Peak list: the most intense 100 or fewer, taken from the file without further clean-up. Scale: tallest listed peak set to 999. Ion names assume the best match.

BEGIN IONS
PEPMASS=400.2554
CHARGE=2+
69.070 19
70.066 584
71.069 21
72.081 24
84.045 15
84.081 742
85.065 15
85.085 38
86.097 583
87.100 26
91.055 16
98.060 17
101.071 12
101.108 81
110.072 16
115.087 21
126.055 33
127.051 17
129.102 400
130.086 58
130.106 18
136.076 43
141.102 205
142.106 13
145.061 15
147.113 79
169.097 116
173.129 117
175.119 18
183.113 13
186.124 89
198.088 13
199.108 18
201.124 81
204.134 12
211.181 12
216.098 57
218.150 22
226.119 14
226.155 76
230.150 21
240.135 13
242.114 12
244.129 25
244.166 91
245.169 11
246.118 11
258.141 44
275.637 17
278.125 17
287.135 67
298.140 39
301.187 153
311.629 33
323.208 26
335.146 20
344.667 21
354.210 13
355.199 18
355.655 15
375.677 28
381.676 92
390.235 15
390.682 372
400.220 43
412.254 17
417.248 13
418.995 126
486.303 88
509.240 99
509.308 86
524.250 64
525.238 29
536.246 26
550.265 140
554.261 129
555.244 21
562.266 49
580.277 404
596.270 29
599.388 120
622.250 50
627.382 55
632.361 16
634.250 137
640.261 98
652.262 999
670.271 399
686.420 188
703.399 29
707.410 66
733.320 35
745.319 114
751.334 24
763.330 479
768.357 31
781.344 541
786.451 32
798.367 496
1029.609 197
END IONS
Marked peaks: y1 at 147.113, y2 at 204.134, y3 at 301.187, y5 at 486.303, y6 at 599.388, y7 at 686.420, b2 at 201.124, y1-H2O at 129.102, y1-NH3 at 130.086, y2-H2O at 186.124, y4-NH3 at 412.254, b2-H2O at 183.113, a2 at 173.129, imm. P at 70.066, imm. K-NH3 at 84.081, imm. L/I at 86.097, imm. K at 101.108, imm. P 13C at 71.069, imm. K-NH3 13C at 85.085, imm. L/I 13C at 87.100, y1-H2O 13C at 130.106
Plausible peptides:
1. ISIGKPGK: 0.85
Formula: C36H66N10O10 | Error: -0.1 ppm | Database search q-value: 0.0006 | Observed mass: 798.496 Da

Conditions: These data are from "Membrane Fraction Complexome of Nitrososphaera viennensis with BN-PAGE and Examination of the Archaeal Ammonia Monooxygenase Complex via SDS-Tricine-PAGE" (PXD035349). The sample under study is from Nitrososphaera viennensis EN76. Membrane fractions were isolated by ultracentrifugation, solubilised with DDM and separated by 3-12% BN-PAGE or 15% SDS-Tricine-PAGE. Gel bands were reduced, alkylated and digested with trypsin, chymotrypsin or GluC, then desalted on C18 StageTips. Analysis by nanoLC-MS/MS on a Q Exactive HF-X with HCD. Sample details: strain: EN76; material: membrane fraction; medium: freshwater medium with ammonium chloride and pyruvate; setting: continuous bioreactor culture; extract: n-dodecyl-beta-D-maltoside solubilised membrane proteins, gel bands. Proteolysis was carried out with trypsin. Charge deconvolution was applied to those fragments whose charge was readable.